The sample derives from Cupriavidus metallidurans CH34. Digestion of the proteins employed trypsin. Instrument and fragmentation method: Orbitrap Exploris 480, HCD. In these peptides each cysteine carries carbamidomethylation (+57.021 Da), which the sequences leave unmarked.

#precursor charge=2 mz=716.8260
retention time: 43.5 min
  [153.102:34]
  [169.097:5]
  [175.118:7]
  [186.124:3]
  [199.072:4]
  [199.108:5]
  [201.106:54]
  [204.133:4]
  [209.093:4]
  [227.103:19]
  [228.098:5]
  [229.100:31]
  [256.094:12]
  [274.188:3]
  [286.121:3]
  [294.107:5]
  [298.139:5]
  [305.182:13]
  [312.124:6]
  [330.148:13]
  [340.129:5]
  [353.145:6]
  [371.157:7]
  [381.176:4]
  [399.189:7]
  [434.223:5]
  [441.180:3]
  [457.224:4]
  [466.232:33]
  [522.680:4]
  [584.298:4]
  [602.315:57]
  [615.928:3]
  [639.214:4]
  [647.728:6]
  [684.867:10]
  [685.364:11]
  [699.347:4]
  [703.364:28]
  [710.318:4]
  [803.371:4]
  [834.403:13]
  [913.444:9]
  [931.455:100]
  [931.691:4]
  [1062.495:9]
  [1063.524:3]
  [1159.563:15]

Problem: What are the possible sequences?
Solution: GSEPMPMTPAETGK
Posterior probability: 99%

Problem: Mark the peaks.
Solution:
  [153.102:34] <n/a>
  [169.097:5] <int(PA)>
  [175.118:7] <n/a>
  [186.124:3] <y2-H2O>
  [199.072:4] <n/a>
  [199.108:5] <int(TP)>
  [201.106:54] <int(PM-CO)>
  [204.133:4] <y2>
  [209.093:4] <int(EP-H2O)>
  [227.103:19] <int(EP)>
  [228.098:5] <n/a>
  [229.100:31] <int(PM)>
  [256.094:12] <b3-H2O>
  [274.188:3] <n/a>
  [286.121:3] <n/a>
  [294.107:5] <n/a>
  [298.139:5] <int(PAE)>
  [305.182:13] <y3>
  [312.124:6] <n/a>
  [330.148:13] <int(PMT)>
  [340.129:5] <n/a>
  [353.145:6] <b4-H2O>
  [371.157:7] <b4>
  [381.176:4] <n/a>
  [399.189:7] <int(TPAE)>
  [434.223:5] <y4>
  [441.180:3] <n/a>
  [457.224:4] <y9-H2O++>
  [466.232:33] <y9++>
  [522.680:4] <n/a>
  [584.298:4] <n/a>
  [602.315:57] <y6>
  [615.928:3] <n/a>
  [639.214:4] <n/a>
  [647.728:6] <n/a>
  [684.867:10] <n/a>
  [685.364:11] <n/a>
  [699.347:4] <n/a>
  [703.364:28] <y7>
  [710.318:4] <n/a>
  [803.371:4] <n/a>
  [834.403:13] <y8>
  [913.444:9] <y9-H2O>
  [931.455:100] <y9>
  [931.691:4] <n/a>
  [1062.495:9] <y10>
  [1063.524:3] <n/a>
  [1159.563:15] <n/a>

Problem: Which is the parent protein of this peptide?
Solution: Extra-cytoplasmic Solute Receptor (bug, Q1LIR8), residues 298 to 311.